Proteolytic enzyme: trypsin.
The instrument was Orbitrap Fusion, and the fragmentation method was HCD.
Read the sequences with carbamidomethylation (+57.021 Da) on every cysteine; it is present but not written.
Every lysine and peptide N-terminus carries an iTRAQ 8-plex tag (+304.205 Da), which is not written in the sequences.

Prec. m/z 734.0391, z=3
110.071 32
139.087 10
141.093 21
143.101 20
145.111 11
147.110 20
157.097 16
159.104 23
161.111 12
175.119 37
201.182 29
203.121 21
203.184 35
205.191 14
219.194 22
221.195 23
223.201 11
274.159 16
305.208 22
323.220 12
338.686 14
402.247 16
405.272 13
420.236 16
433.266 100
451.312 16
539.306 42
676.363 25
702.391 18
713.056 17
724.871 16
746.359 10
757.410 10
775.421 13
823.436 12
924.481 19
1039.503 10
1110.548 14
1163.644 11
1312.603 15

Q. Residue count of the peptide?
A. It contains 17 residues.

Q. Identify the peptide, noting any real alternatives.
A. QPSASLSDADTFHHQVR
How sure: almost certain, 99%

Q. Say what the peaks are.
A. imm. H = 110.07, y(1) = 175.12, y(5)++ = 338.69, y(3) = 402.25, a(1) = 405.27, b(1) = 433.27, y(4) = 539.31, y(5) = 676.36, b(5)-H2O = 757.41, b(5) = 775.42, y(6) = 823.44, y(7) = 924.48, y(8) = 1039.50, y(9) = 1110.55, y(11) = 1312.60

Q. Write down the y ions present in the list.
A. y1, y3, y4, y5, y6, y7, y8, y9 and y11.

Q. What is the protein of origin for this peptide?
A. LEM domain-containing protein (A0A8D0N109), residues 120 to 136 (other genes whose proteins hold it: 2).

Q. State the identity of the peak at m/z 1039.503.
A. m/z 1039.503 is assigned as y(8), that is, the last 8 residues (DTFHHQVR), charge 1+.

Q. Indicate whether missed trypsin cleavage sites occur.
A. Count: 0.